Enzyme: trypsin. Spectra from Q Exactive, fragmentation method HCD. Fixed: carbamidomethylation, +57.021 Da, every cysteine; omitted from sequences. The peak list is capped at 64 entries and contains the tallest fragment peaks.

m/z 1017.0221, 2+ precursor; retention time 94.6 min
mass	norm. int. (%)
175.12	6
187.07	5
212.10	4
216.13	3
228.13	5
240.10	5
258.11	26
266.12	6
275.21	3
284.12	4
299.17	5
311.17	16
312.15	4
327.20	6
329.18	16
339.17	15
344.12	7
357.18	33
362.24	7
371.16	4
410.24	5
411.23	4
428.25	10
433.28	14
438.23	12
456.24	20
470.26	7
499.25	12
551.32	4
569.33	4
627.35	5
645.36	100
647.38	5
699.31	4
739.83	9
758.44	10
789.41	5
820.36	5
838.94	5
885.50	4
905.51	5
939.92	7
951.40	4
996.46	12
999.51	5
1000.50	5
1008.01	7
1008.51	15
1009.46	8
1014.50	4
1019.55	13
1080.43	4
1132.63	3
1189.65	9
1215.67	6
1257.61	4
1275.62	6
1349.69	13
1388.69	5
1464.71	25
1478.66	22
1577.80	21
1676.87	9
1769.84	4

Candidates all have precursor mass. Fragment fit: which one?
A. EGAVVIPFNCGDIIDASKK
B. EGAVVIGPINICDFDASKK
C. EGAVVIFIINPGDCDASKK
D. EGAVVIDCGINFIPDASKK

It's D: EGAVVIDCGINFIPDASKK.

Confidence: 0.99
Fragment ions: y6 = 645.36, b4 = 357.18, b3 = 258.11, y13 = 1464.71, y14 = 1577.80, b5 = 456.24, a4 = 329.18, b4-H2O = 339.17, p-NH3 2+ = 1008.51, y4 = 433.28, y9 = 1019.55, y12 = 1349.69, b5-H2O = 438.23, internal PDASK = 499.25, a5 = 428.25, y7 = 758.44, y11 = 1189.65, y15 = 1676.87, y3 = 362.24, p-H2O 2+ = 1008.01, b12 = 1275.62, internal GAVV = 327.20, y6-H2O = 627.35, b2 = 187.07, y8 = 905.51, b3-H2O = 240.10, y15 2+ = 838.94, y14 2+ = 789.41, b13 = 1388.69, internal IN = 228.13, b6-H2O = 551.32, internal PDAS = 371.16, b6 = 569.33, b12-H2O = 1257.61, internal PDA = 284.12, b10 = 1014.50, y10 = 1132.63, y2 = 275.21, internal SK = 216.13